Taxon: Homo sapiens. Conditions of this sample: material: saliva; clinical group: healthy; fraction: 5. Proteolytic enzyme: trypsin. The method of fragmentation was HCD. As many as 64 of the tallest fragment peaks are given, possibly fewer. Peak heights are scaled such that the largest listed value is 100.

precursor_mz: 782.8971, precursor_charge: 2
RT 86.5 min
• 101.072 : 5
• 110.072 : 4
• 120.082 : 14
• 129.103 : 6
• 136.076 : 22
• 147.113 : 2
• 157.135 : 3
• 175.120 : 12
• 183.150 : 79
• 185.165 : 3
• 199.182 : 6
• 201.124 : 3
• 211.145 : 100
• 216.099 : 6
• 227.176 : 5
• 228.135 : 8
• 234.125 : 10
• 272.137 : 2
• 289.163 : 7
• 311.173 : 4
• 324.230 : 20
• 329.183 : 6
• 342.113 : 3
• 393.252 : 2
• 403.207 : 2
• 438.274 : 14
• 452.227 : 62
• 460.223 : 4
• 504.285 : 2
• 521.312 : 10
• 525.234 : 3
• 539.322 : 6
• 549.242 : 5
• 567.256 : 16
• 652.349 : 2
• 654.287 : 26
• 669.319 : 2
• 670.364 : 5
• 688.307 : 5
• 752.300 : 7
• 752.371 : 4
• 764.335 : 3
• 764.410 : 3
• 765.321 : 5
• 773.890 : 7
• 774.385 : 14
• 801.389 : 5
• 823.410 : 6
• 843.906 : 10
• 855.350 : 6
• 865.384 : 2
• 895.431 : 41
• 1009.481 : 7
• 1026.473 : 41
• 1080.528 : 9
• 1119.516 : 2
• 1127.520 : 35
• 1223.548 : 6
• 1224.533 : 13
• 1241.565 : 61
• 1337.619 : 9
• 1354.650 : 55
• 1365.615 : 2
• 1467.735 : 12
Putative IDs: {"PLLNTMIQSN(+0.98)YNR": "99%"}
Modified residues: deamidation on N10 | Elemental formula: C67H109N19O22S | Precursor error: +5.2 ppm | Share of listed intensity explained: 85% | Cleavages seen: 11 of 12 | Source protein: Transcobalamin-1 (TCN1, P20061) | Protein positions: 38-50 | Taxon: Homo sapiens | Neutral mass: 1563.780 Da
Labelled peaks:
imm Q	101.07
imm Y	136.08
y1	175.12
a2	183.15
int LL-CO	199.18
b2	211.15
int NT	216.10
int LL	227.18
int LN	228.14
y2-NH3	272.14
y2	289.16
int LNT-H2O	311.17
b3	324.23
int LNT	329.18
b4	438.27
y3	452.23
int LNTM	460.22
b5-H2O	521.31
b5	539.32
y4-H2O	549.24
y4	567.26
b6-H2O	652.35
y5	654.29
y11-NH3²⁺	669.32
b6	670.36
y6-H2O	764.34
y6-NH3	765.32
precursor-H2O²⁺	773.89
precursor-NH3²⁺	774.39
y7	895.43
y8	1026.47
y9	1127.52
y10-H2O	1223.55
y10-NH3	1224.53
y10	1241.57
y11-NH3	1337.62
y11	1354.65
y12	1467.74